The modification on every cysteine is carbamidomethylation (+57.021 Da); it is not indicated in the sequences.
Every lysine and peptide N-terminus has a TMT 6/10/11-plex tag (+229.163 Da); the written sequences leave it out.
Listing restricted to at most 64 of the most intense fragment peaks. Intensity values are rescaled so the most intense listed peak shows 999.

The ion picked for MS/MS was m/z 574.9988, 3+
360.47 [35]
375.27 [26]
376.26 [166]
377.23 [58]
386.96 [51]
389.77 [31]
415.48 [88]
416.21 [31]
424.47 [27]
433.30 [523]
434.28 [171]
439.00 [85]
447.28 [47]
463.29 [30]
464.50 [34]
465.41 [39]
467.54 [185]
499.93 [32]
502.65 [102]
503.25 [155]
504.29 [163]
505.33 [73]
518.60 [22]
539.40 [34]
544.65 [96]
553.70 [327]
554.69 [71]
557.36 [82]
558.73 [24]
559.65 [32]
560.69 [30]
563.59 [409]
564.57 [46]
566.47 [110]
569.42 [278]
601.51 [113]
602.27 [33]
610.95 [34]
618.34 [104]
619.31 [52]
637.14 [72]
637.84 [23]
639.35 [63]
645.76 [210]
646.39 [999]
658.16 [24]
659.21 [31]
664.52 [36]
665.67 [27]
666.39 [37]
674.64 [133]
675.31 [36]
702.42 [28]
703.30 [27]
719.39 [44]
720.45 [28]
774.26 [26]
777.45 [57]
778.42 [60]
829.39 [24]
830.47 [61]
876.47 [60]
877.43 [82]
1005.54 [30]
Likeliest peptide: GDVYLVGATNAGK 0.99
PTMs: only the fixed ones | Molecular formula: C71[13C]8H129N17[15N]2O23 | Monoisotopic mass: 1721.9718 Da | Explained intensity: 43% | Cleavages seen: 8 of 12 | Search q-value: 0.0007 | Protein: Nitric oxide-associated protein 1 (NOA1, Q8NC60) | Protein's organism: Homo sapiens | Observed mass: 1721.975 Da | Order taken from the database: G1-L5
Peak assignments:
mz,ion
376.26,y1
377.23,y1 M+1
433.30,y2
434.28,y2 M+1
439.00,b6(2+)
467.54,b7(2+)
503.25,b8(2+)
504.29,y3
505.33,y3 M+1
553.70,b9(2+)
601.51,b10-18(2+) or y4-17
618.34,y4
619.31,y4 M+1
645.76,b11(2+)
674.64,b12(2+)
719.39,y5
777.45,b5
876.47,b6

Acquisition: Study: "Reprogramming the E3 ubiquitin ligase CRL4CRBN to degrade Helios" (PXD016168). The analysed material came from Homo sapiens. Recorded for this sample: run type: fraction series; strain: Jurkat; material: cells; health: T-cell acute lymphoblastic leukemia cell line; time: 4 hours; tmt channels: vehicle (DMSO) x3, ALV1 1 µM, ALV2 1 µM; fraction: 5. Protease used: trypsin. Fragmentation: CID; instrument: Orbitrap Fusion Lumos. Fragment masses are of low resolution, good to about 0.5 m/z.